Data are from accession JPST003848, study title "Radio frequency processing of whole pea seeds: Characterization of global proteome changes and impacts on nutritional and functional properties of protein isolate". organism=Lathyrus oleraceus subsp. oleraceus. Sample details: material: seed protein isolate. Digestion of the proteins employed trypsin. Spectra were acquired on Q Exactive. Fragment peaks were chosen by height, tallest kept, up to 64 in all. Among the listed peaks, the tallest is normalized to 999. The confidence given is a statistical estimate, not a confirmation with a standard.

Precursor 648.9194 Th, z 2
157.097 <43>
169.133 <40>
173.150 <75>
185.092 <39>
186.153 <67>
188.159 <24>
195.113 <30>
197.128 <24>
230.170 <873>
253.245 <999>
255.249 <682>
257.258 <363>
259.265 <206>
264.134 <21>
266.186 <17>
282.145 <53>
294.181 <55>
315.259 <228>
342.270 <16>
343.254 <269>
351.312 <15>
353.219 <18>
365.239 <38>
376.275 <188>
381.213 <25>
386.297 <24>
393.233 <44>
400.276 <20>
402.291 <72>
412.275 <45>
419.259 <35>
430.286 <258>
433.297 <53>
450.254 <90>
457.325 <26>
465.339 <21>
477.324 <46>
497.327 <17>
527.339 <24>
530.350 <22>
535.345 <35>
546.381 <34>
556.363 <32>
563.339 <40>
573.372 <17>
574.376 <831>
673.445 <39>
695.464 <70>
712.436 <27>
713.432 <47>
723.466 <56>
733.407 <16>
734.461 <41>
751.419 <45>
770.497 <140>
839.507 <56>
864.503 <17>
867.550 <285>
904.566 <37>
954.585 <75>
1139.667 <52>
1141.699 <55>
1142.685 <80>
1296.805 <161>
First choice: [+229.1629]-ISPPVPTK[+229.1629]
Posterior probability: 0.99
Chemical formula: C55[13C]8H107N11[15N]2O15; Bond coverage: 7 of 7; Protein: Uncharacterized protein (KIW84_032929, A0A9D4XYV0); Observed mass: 1295.824 Da
Fragment assignments:
| m/z | ion |
|---|---|
| 230.170 | cleaved tag |
| 264.134 | int SPP-H2O |
| 282.145 | int SPP |
| 294.181 | int PPV |
| 315.259 | a1 |
| 343.254 | b1 |
| 376.275 | y1 |
| 381.213 | int SPPV |
| 402.291 | a2 |
| 412.275 | b2-H2O |
| 430.286 | b2 |
| 477.324 | y2 |
| 527.339 | b3 |
| 556.363 | y3-H2O |
| 574.376 | y3 |
| 673.445 | y4 |
| 695.464 | a5 |
| 723.466 | b5 |
| 770.497 | y5 |
| 867.550 | y6 |
| 954.585 | y7 |